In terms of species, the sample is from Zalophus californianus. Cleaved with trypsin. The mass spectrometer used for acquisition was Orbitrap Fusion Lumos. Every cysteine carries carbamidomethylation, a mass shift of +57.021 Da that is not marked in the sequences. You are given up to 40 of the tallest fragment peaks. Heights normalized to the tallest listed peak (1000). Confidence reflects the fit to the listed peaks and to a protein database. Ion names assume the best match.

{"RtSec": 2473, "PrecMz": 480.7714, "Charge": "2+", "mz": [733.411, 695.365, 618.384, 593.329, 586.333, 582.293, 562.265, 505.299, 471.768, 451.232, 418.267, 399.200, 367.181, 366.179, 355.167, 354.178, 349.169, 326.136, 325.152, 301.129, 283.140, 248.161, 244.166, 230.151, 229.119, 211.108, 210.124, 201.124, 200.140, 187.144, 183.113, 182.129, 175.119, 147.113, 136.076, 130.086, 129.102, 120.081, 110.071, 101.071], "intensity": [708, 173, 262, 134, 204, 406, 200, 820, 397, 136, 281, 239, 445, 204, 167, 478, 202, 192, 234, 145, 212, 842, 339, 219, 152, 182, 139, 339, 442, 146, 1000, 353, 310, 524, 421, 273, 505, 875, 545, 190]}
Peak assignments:
y_1: 147.113
y_2: 248.161
y_4: 418.267
y_5: 505.299
y_6: 618.384
y_7: 733.411
y_1-H2O: 129.102
y_1-NH3: 130.086
y_2-H2O: 230.151
y_4-NH3²⁺: 201.124
b_2-H2O: 210.124
b_2-NH3: 211.108
b_3-H2O: 325.152
b_3-NH3: 326.136
b_6-H2O: 582.293
a_1: 101.071
a_2: 200.140
p-H2O²⁺: 471.768
DL internal: 229.119
Best hit: QVDLSGITK
Assignment confidence: very high
Mods: none
Error: -0.5 ppm
From protein: Kallistatin (SERPINA4, A0A6J2B954)
Residues: 345-353
Protein's organism: Zalophus californianus
Precursor neutral mass: 959.528 Da